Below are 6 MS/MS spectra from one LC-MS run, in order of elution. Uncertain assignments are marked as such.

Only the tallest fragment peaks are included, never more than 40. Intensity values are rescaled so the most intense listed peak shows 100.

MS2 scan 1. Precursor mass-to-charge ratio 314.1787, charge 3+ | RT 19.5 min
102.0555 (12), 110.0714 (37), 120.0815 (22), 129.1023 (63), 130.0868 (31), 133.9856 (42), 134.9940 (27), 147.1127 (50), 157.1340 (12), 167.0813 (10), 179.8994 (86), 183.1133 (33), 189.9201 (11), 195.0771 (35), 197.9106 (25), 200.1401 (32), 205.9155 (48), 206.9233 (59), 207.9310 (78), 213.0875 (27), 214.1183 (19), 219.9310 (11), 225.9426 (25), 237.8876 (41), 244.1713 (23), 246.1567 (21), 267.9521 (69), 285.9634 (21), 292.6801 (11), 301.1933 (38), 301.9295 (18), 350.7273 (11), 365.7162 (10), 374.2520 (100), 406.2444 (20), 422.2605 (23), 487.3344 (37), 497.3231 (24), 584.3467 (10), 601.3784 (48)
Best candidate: EE[Dehydrated]VNIARK
Match probability: 75%
Next best: E[Dehydrated]EVNIARK (confidence 15%)
Annotated peaks (first sequence): 374.2520: y3, 129.1023: y1-H2O, 147.1127: y1, 601.3784: y5, 301.1933: y5^2, 487.3344: y4, 130.0868: y1-NH3, 213.0875: a2, 244.1713: y4^2, 406.2444: y7^2, 102.0555: a1, 350.7273: y6^2, 292.6801: y5-NH3^2, 584.3467: y5-NH3

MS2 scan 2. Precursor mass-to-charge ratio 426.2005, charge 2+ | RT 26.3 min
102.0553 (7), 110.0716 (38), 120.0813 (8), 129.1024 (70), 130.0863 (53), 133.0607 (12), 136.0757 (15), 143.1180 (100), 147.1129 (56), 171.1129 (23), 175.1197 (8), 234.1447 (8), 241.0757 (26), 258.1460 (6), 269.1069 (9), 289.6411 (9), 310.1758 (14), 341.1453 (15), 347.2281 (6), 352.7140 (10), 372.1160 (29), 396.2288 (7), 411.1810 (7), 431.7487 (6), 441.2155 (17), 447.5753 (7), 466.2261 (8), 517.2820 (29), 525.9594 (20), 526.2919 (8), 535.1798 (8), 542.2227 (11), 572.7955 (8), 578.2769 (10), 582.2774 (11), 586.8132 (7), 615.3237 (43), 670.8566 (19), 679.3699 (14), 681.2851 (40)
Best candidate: GLCHMYK
Match probability: 99%
Mass error: +4.1 ppm
Bond coverage: 5 of 6
Cleavage: one end was not made by the enzyme
Annotated peaks: 143.1180: a2, 129.1024: y1-H2O, 147.1129: y1, 130.0863: y1-NH3, 681.2851: y5, 110.0716: Imm-H, 372.1160: int CHM, 241.0757: int CH, 171.1129: b2, 441.2155: y3, 136.0757: Imm-Y, 341.1453: y5^2, 310.1758: y2, 542.2227: b5, 578.2769: y4, 289.6411: y4^2, 269.1069: int HM, 535.1798: int CHMY, 411.1810: b4

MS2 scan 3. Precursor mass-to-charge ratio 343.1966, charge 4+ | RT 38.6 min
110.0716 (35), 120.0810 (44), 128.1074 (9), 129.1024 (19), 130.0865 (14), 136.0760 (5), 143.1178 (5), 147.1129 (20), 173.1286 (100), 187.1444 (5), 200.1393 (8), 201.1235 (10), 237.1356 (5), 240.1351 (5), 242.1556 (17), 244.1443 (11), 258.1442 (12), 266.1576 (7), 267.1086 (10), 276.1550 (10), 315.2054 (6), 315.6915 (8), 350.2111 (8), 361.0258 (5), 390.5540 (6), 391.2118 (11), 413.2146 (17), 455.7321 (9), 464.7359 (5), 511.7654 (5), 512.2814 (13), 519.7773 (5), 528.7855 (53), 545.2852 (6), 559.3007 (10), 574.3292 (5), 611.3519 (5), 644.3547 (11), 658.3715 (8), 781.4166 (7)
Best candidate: SIIGRTMVVHEK
Match probability: 99%
Mass error: +1.8 ppm
Bond coverage: 7 of 11
Cleavage: one end was not made by the enzyme
Annotated peaks: 173.1286: a2, 528.7855: y9^2, 110.0716: Imm-H, 147.1129: y1, 129.1024: y1-H2O, 413.2146: y3, 130.0865: y1-NH3, 512.2814: y4, 258.1442: y2-H2O, 276.1550: y2, 267.1086: int HE, 201.1235: b2, 390.5540: y10^3, 519.7773: y9-H2O^2, 237.1356: int VH, 611.3519: y5

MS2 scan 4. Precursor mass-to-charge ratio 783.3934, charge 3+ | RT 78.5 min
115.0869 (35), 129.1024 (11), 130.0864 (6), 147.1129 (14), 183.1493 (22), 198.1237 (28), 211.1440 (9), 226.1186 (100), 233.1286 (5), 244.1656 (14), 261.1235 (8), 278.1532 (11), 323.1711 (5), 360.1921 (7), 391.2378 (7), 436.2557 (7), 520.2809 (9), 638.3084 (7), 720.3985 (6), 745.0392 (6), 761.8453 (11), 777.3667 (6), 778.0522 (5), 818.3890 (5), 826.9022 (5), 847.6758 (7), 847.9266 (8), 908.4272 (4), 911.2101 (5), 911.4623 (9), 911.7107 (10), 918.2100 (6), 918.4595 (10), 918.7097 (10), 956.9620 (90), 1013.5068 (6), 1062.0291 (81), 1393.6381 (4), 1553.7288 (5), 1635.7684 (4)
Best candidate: PQPIPYVYGSRGPTEADELMK
Match probability: 99%
Mass error: +2.8 ppm
Bond coverage: 10 of 20
Annotated peaks: 226.1186: b2, 956.9620: y17^2, 1062.0291: y19^2, 198.1237: a2, 183.1493: int PI-CO, 147.1129: y1, 278.1532: y2, 129.1024: y1-H2O, 211.1440: int PI, 520.2809: y4, 261.1235: y2-NH3, 436.2557: b4, 360.1921: int PYV, 391.2378: y3, 777.3667: y14^2, 1013.5068: y18^2, 130.0864: y1-NH3, 818.3890: y15-NH3^2, 826.9022: y15^2, 323.1711: b3, 1553.7288: y14, 908.4272: y16^2, 1635.7684: y15-NH3

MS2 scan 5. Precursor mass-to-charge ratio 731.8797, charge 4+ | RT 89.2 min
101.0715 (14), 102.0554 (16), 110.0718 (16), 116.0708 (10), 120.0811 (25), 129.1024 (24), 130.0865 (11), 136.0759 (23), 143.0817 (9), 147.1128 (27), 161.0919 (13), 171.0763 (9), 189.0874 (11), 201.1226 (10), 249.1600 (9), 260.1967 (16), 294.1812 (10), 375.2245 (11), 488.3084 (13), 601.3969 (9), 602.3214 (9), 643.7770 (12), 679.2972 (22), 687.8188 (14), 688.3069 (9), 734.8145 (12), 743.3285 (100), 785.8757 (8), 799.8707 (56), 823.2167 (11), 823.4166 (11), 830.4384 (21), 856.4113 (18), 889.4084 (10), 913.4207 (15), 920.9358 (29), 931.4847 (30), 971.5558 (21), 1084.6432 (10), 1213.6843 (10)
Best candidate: NPPSARN[Ammonia-loss]GGHEADAQILELNQQLLDLK
Match probability: 20%
Next best: N[Ammonia-loss]PPSARNGGHEADAQILELNQQLLDLK (confidence 15%); other (confidence 65%)
Annotated peaks (first sequence): 743.3285: b15^2, 799.8707: b16^2, 920.9358: b18^2, 147.1128: y1, 129.1024: y1-H2O, 679.2972: b14^2, 971.5558: y8, 856.4113: b17^2, 102.0554: Imm-E, 110.0718: Imm-H, 260.1967: y2, 101.0715: Imm-Q, 488.3084: y4, 734.8145: b15-NH3^2, 643.7770: b13^2, 130.0865: y1-NH3, 375.2245: y3, 1084.6432: y9, 1213.6843: y10, 601.3969: y5

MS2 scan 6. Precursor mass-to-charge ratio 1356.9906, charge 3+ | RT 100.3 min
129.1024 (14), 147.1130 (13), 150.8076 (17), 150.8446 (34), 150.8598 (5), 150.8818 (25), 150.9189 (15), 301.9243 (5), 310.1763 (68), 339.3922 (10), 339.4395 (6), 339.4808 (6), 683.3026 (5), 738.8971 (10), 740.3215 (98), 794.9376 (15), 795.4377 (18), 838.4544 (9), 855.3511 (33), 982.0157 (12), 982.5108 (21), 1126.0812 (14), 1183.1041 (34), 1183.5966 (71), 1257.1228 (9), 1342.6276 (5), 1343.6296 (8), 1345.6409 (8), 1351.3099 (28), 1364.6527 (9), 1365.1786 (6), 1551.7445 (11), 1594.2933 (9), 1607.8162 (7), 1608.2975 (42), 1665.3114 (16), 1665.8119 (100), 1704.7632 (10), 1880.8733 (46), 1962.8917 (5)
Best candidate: RSALAPRLAYSSAMLSSAESSLDFSQSSSLLN[Deamidated]GGSGGDYK
Match probability: 85%
Next best: other (confidence 15%)
Mass error: +2.9 ppm
Bond coverage: 10 of 39
Annotated peaks: 740.3215: y8, 1183.5966: b23^2+i, 310.1763: y2, 1183.1041: b23^2, 855.3511: y9, 1351.3099: prec-NH3^3, 982.5108: b19^2+i, 795.4377: b15^2+i, 1665.3114: b32^2, 794.9376: b15^2, 129.1024: y1-H2O, 147.1130: y1, 982.0157: b19^2, 1704.7632: y17, 838.4544: b16^2, 1343.6296: y14+i, 1607.8162: b31^2, 1342.6276: y14, 683.3026: y7

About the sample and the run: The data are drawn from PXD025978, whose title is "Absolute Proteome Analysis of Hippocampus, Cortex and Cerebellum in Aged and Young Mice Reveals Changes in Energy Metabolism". The sample derives from Mus musculus. Experimental condition: strain: C57BL/10J; extract: SDS lysate, MED FASP LysC and trypsin digest. Proteolysis was carried out with trypsin. Measured on Q Exactive HF (HCD).